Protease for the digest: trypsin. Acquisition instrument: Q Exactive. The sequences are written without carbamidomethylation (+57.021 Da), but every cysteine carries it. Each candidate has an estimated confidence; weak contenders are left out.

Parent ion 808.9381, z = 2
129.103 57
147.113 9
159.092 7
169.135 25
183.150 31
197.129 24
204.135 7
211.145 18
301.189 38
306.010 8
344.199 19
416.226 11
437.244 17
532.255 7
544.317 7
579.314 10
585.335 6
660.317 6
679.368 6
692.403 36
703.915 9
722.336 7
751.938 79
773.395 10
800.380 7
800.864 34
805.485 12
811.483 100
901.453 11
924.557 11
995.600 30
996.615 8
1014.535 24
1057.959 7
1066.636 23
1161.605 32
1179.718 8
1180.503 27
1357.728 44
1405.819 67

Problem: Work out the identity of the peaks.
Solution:
ion	m/z
y1-18	129.103
y12	1357.728
y3	301.189
y10	1161.605
y9	1014.535
int. PVF	344.199
y8	901.453
y7	773.395
y1	147.113
y2	204.135
y5	532.255
y6	660.317
y12^2	679.368
int. PVFLQ	585.335

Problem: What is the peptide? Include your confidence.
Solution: MKPVFLQLQCAPGK
Assignment confidence: 99%
Likely also present: LPPELAAIPAVKPGSR (2+, m/z 808.48): b2 211.145, y4 416.226, y5 544.317, b8 805.485, y8 811.483, y9 924.557, y10 995.600, y11 1066.636, y12 1179.718, y14 1405.819